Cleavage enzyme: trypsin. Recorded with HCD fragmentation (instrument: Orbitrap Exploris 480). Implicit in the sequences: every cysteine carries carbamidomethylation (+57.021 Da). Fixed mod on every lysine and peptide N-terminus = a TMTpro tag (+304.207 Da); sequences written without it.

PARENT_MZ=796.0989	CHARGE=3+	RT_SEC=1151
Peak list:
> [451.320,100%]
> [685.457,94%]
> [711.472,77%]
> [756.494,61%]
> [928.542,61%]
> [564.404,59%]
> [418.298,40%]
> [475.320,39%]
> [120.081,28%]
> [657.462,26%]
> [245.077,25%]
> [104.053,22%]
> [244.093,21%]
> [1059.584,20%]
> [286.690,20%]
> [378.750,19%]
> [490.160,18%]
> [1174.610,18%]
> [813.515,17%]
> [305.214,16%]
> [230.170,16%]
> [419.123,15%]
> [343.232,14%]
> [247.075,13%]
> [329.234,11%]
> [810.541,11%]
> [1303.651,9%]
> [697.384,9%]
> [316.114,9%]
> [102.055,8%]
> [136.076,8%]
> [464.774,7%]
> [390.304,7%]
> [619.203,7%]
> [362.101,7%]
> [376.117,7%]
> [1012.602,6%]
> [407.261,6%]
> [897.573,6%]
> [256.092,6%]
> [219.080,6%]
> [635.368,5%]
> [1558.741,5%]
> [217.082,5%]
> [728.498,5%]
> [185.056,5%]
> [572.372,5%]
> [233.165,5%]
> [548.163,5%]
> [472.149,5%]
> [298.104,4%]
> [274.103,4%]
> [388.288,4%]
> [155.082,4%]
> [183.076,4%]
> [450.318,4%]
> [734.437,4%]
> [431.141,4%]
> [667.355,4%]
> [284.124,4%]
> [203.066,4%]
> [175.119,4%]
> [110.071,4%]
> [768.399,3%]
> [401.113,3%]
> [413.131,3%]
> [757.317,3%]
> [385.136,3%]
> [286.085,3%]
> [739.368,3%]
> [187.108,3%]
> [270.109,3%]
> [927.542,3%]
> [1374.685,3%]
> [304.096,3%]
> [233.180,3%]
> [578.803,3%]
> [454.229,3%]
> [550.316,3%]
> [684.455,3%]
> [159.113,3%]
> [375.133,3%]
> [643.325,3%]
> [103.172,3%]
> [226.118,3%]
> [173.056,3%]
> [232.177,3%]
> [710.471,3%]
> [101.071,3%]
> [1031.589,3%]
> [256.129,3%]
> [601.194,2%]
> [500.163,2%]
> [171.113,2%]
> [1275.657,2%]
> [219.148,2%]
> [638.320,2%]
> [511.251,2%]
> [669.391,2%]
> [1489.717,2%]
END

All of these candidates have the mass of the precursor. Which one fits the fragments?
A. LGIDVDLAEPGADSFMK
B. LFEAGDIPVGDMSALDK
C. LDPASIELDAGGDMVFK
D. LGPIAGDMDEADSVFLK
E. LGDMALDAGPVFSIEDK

D; LGPIAGDMDEADSVFLK. The b and y ions that match come to 5 for A, 2 for B, 2 for C, 18 for D and 3 for E.

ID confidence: 99%
Peaks accounted for: {"102.055": "Imm-E", "104.053": "Imm-M", "120.081": "Imm-F", "155.082": "int(GP)", "159.113": "int(SV-CO)", "173.056": "int(GD)", "185.056": "int(DS-H2O)", "187.108": "int(SV)", "203.066": "int(DS)", "217.082": "int(DE-CO)", "219.080": "int(DM-CO)", "244.093": "int(AGD)", "245.077": "int(DE)", "247.075": "int(DM)", "256.092": "int(ADS-H2O)", "274.103": "int(ADS)", "298.104": "int(DEA-H2O)", "304.096": "int(GDM)", "305.214": "whole tag", "316.114": "int(DEA)", "362.101": "int(DMD)", "375.133": "int(AGDM)", "376.117": "int(MDE)", "390.304": "a1", "418.298": "b1", "419.123": "int(GDMD)", "431.141": "int(DEAD)", "451.320": "y1", "454.229": "int(PIAGD)", "475.320": "b2", "564.404": "y2", "572.372": "b3", "657.462": "a4", "685.457": "b4", "711.472": "y3", "728.498": "a5", "756.494": "b5", "810.541": "y4", "813.515": "b6", "897.573": "y5", "928.542": "b7", "1012.602": "y6", "1031.589": "a8", "1059.584": "b8", "1174.610": "b9", "1275.657": "a10", "1303.651": "b10", "1374.685": "b11", "1489.717": "b12", "1558.741": "b13-H2O"}